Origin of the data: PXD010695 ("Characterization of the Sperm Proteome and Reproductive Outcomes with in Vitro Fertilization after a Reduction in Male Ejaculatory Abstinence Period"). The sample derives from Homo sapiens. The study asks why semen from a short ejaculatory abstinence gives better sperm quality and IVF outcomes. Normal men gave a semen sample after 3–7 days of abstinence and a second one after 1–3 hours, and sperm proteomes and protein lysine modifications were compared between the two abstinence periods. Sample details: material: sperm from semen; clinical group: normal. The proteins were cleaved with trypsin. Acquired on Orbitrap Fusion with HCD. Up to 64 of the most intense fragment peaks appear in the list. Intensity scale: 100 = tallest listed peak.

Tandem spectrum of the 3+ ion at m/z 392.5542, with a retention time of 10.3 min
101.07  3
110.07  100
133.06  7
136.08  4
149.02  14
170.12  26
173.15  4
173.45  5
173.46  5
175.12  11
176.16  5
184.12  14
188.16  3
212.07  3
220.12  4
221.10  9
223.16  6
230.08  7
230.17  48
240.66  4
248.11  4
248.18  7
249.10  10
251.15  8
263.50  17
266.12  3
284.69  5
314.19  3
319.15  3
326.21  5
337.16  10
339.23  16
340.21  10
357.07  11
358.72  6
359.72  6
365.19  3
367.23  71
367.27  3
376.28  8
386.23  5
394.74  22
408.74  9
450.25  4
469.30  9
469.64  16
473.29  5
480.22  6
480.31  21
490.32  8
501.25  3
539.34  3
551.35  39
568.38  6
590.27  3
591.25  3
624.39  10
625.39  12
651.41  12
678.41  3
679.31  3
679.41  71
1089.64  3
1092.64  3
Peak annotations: 133.06 is y1 | 367.23 is b1 | 184.12 is b1++ | 480.31 is b2 | 240.66 is b2++ | 551.35 is b3 | 679.41 is b4 | 340.21 is b4++ | 408.74 is b5++ | 230.08 is y2-NH3 | 480.22 is y4-NH3 | 679.31 is y6-NH3 | 339.23 is a1 | 651.41 is a4 | 223.16 is int(HL-CO) | 251.15 is int(HL) | 266.12 is int(QH) | 337.16 is int(AQH) | 365.19 is int(HLN) | 450.25 is int(LAQH) | 101.07 is immonium Q | 110.07 is immonium H | 230.17 is tag ion
Suggested sequence: (tmt)-HLAQHLNN, probability 95%
Molecular formula: C48[13C]4H83N16[15N]O14
Theoretical neutral mass: 1174.6410 Da
Error: -0.2 ppm
Explained intensity: 62%
Organism: Homo sapiens
Measured neutral mass: 1174.641 Da
Peptide ends: one end was not made by the enzyme
Order not fixed by the main ion series: L6-N7